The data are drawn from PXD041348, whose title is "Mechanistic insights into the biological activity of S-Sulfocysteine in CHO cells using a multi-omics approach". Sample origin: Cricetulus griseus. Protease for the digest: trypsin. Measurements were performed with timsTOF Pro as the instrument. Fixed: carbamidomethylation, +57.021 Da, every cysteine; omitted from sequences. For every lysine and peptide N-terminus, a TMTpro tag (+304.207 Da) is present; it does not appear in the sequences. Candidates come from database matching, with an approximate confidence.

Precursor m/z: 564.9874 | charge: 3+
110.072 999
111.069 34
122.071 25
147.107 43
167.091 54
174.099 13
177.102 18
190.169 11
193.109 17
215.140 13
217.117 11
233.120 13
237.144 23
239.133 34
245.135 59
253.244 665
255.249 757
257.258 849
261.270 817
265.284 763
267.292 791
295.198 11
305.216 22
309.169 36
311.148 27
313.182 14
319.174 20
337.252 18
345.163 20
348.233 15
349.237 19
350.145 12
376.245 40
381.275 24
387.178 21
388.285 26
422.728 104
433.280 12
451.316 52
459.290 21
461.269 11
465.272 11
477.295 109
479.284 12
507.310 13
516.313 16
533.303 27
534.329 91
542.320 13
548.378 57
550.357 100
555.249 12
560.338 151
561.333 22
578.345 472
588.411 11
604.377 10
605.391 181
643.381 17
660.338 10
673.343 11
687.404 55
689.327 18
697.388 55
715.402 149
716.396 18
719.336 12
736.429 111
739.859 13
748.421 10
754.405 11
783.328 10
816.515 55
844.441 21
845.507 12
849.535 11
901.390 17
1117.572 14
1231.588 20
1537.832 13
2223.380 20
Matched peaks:
ion	m/z
y1	451.316
y2	548.378
y3	605.391
y4	736.429
b1	376.245
b2	477.295
b3	578.345
b4	715.402
b5	844.441
b5²⁺	422.728
b2-H2O	459.290
b3-H2O	560.338
b4-H2O	697.388
a3	550.357
a4	687.404
Imm-H	110.072
Top candidate: ATTHEIMGPK (99%)
Molecular formula: C62[13C]14H127N15[15N]4O21S; Mass error: -7.2 ppm; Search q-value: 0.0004; Precursor neutral mass: 1691.940 Da; Order not shown by the fragments: none